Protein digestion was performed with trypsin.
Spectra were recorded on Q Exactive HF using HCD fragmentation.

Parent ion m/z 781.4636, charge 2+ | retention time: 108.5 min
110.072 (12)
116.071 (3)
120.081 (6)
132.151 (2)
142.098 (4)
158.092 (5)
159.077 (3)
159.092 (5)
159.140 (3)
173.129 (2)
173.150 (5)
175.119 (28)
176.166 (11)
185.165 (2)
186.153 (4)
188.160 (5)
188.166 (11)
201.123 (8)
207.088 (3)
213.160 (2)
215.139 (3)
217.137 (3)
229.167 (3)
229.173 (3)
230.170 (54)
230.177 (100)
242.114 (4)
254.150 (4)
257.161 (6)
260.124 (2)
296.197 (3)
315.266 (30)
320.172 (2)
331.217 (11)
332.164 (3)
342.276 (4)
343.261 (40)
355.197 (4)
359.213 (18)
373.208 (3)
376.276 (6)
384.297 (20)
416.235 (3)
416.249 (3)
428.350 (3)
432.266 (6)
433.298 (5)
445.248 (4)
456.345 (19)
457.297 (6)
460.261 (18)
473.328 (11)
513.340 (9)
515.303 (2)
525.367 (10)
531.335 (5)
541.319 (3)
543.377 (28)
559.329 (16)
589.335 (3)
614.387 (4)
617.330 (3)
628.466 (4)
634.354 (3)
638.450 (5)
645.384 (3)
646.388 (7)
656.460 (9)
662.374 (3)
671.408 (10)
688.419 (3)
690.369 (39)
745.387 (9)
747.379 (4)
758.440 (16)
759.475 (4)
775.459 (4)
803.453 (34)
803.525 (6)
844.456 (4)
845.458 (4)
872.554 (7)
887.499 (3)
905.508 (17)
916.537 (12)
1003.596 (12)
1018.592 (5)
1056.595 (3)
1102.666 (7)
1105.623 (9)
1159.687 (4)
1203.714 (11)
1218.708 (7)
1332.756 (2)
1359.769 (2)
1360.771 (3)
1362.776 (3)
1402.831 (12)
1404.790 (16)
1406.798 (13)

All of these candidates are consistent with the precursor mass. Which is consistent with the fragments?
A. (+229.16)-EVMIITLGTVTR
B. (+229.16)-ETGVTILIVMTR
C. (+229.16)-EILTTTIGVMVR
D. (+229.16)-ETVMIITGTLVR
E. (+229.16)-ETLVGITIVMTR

D ((+229.16)-ETVMIITGTLVR). Counting the matched b and y ions gives 5 for A, 5 for B, 4 for C, 13 for D and 5 for E.

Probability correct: 99%
Peak labels: 175.119 y1 | 646.388 y6 | 759.475 y7 | 872.554 y8 | 1003.596 y9 | 1102.666 y10 | 1203.714 y11 | 359.213 b1 | 460.261 b2 | 559.329 b3 | 690.369 b4 | 803.453 b5 | 916.537 b6 | 158.092 y1-NH3 | 257.161 y2-NH3 | 541.319 b3-H2O | 1056.595 b8-H2O | 331.217 a1 | 432.266 a2 | 531.335 a3 | 662.374 a4 | 775.459 a5 | 242.114 internal TGT-H2O | 260.124 internal TGT | 332.164 internal TVM | 373.208 internal ITGT | 445.248 internal TVMI | 230.170 tag ion